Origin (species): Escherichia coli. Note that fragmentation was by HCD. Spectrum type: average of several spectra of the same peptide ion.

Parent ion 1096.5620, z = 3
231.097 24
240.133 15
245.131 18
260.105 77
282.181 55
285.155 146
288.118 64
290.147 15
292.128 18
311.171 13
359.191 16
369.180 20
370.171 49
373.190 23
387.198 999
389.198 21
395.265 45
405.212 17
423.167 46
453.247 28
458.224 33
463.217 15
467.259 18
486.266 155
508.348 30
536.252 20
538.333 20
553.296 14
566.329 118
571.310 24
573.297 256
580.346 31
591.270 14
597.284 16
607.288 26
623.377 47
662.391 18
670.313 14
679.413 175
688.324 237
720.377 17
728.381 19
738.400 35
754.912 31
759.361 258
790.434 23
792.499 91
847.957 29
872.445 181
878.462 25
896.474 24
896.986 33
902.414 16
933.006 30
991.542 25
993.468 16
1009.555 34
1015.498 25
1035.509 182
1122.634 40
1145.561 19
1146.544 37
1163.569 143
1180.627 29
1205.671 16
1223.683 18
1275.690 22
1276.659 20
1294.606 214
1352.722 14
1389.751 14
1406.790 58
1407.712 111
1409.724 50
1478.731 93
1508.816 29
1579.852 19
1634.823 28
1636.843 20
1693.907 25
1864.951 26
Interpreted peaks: 231.10: int. TE, 282.18: int. PAL, 288.12: int. TEG, 290.15: y2, 292.13: int. QY, 370.17: y3-NH3, 387.20: y3, 395.27: int. PALL, 405.21: int. QYL, 463.22: int. YLAD, 486.27: y4, 508.35: int. PALLL, 573.30: y5, 623.38: int. PALLLD, 662.39: b6-H2O, 670.31: y6-H2O, 688.32: y6, 759.36: y7, 872.45: y8, 1035.51: y9, 1145.56: y10-H2O, 1146.54: y10-NH3, 1163.57: y10, 1389.75: b13-H2O, 1508.82: b14
Best hit: [Carboxymethyl]-QVPALLLDDGTLLTEGVAIM[Oxidation]QYLADSVPDR
Assignment confidence: favoured, 75%
Alternative assignments: [Carboxymethyl]-QVP[Oxidation]ALLLDDGTLLTEGVAIMQYLADSVPDR, outside chance, 15%